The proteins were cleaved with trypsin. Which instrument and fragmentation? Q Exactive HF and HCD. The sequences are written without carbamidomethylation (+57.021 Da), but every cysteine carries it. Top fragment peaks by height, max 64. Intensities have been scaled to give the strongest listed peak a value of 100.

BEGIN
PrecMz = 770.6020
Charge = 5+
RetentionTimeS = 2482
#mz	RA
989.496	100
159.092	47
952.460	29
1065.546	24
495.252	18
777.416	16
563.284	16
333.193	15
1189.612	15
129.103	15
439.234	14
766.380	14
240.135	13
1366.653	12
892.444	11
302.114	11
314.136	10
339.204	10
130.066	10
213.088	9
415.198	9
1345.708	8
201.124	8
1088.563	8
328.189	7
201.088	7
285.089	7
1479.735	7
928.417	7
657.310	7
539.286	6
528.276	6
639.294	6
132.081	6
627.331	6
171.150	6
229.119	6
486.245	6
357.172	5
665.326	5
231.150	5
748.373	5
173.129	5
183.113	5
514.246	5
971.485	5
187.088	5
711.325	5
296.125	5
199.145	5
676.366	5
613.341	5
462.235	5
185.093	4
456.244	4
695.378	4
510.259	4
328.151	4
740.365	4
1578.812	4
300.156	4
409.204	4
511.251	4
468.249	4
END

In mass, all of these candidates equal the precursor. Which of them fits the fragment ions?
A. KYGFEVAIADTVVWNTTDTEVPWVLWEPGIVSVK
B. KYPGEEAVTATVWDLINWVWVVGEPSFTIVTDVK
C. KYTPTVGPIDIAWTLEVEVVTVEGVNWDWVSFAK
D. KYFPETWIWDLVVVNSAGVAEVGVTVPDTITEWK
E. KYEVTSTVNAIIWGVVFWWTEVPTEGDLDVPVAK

Option D. Compare the matched b and y ions: 0 for A, 0 for B, 1 for C, 20 for D and 1 for E.

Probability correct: 99%
Labelled peaks:
* 989.496 = y8
* 159.092 = Imm-W
* 952.460 = b7
* 1065.546 = b8
* 495.252 = y8²⁺
* 777.416 = y6
* 563.284 = y4
* 333.193 = y2
* 1189.612 = y10
* 129.103 = y1-H2O
* 439.234 = b3
* 766.380 = b6
* 1366.653 = b10
* 892.444 = y7
* 302.114 = internal WD
* 314.136 = internal PDT
* 213.088 = internal PD
* 415.198 = internal IWD
* 1345.708 = y12
* 201.124 = internal VT
* 1088.563 = y9
* 328.189 = internal DLV
* 201.088 = internal AE
* 1479.735 = b11
* 657.310 = internal PDTITE
* 171.150 = internal VV-CO
* 229.119 = internal DL
* 486.245 = y8-H2O²⁺
* 665.326 = b5
* 748.373 = b6-H2O
* 173.129 = internal VT-CO
* 183.113 = internal VT-H2O
* 971.485 = y8-H2O
* 296.125 = internal PDT-H2O
* 199.145 = internal VV
* 676.366 = y5
* 462.235 = y3
* 185.093 = internal PD-CO
* 328.151 = internal PET
* 740.365 = b11²⁺
* 1578.812 = b12
* 300.156 = internal VAE